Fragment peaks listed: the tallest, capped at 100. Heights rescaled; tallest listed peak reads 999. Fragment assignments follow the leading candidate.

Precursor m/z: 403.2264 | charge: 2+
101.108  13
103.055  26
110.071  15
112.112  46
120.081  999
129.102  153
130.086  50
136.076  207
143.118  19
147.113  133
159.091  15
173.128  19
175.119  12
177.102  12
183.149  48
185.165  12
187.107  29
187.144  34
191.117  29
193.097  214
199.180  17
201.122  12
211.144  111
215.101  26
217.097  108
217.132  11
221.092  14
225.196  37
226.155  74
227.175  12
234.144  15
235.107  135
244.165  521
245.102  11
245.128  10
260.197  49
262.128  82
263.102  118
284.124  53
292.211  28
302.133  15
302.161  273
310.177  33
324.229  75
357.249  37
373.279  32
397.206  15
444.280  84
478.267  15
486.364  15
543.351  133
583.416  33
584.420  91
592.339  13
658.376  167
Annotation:
| m/z | ion |
|---|---|
| 147.113 | y1+ |
| 244.165 | y2+ |
| 357.249 | y3+ |
| 444.280 | y4+ |
| 543.351 | y5+ |
| 658.376 | y6+ |
| 263.102 | b2+ |
| 129.102 | y1-H2O+ |
| 130.086 | y1-NH3+ |
| 226.155 | y2-H2O+ |
| 235.107 | a2+ |
| 173.128 | internal SL-CO |
| 183.149 | internal LP-CO |
| 187.107 | internal VS |
| 201.122 | internal SL |
| 211.144 | internal LP |
| 215.101 | internal DV |
| 284.124 | internal DVS-H2O |
| 302.133 | internal DVS |
| 101.108 | immonium K |
| 120.081 | immonium F |
Ranking:
- FDVSLPK 0.99
Precursor mass error: +0.1 ppm
Intensity explained: 64%
Backbone bonds with an ion: 6 of 6
Source protein: Periaxin (prx, A0AB32T901)
Residues the ladder does not order: none

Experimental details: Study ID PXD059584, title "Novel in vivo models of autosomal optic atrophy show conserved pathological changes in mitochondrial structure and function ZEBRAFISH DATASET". The sample originates from Danio rerio. Sample conditions: material: larval heads. Peptides were produced with trypsin as the protease. MS used: Q Exactive. Fragments with a clear isotope pattern were recalculated as singly charged ions.